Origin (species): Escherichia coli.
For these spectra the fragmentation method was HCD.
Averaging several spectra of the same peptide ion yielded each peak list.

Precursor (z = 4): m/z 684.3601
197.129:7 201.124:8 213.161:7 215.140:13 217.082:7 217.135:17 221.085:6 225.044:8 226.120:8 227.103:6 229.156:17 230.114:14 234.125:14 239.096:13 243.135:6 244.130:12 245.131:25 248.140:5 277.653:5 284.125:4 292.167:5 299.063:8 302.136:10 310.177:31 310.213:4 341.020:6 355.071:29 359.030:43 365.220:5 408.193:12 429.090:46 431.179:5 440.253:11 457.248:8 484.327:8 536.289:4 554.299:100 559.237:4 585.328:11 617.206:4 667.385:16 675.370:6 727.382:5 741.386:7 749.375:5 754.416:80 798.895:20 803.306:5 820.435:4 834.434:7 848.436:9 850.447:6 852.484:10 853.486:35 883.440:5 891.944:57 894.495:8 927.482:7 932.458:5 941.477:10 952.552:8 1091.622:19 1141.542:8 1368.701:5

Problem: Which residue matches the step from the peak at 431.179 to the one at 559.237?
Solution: The gap comes to 128.058. The residue that fits is glutamine (Q), residue mass 128.059.

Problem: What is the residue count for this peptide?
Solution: Number of residues: 24.

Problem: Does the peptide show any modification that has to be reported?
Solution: The answer is no.

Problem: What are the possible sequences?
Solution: SVDEQEDKPLKVEGIDVVSLPFYK
Probability correct: 99%

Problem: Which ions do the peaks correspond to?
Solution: 310.177 (y2); 457.248 (y3); 554.299 (y4); 277.653 (y4²⁺); 667.385 (y5); 754.416 (y6); 853.486 (y7); 952.552 (y8); 302.136 (b3); 431.179 (b4); 559.237 (b5); 803.306 (b7); 1141.542 (b10); 1368.701 (b12); 749.375 (b13²⁺); 834.434 (b15²⁺); 891.944 (b16²⁺); 941.477 (b17²⁺); 292.167 (y2-H2O); 536.289 (y4-H2O); 284.125 (b3-H2O); 201.124 (internal SL); 217.135 (internal PF-CO); 244.130 (internal DK); 245.131 (internal PF); 408.193 (internal PFY)

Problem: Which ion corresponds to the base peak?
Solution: The ion y4 accounts for m/z 554.299: the last 4 residues (PFYK), charge 1+.

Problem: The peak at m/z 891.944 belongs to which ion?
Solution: For m/z 891.944, the assignment is b16²⁺: the first 16 residues (SVDEQEDKPLKVEGID), charge 2+.

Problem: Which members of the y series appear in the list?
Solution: y2, y3, y4, y5, y6, y7 and y8.

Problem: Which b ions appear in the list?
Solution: b3, b4, b5, b7, b10, b12, b13, b15, b16 and b17.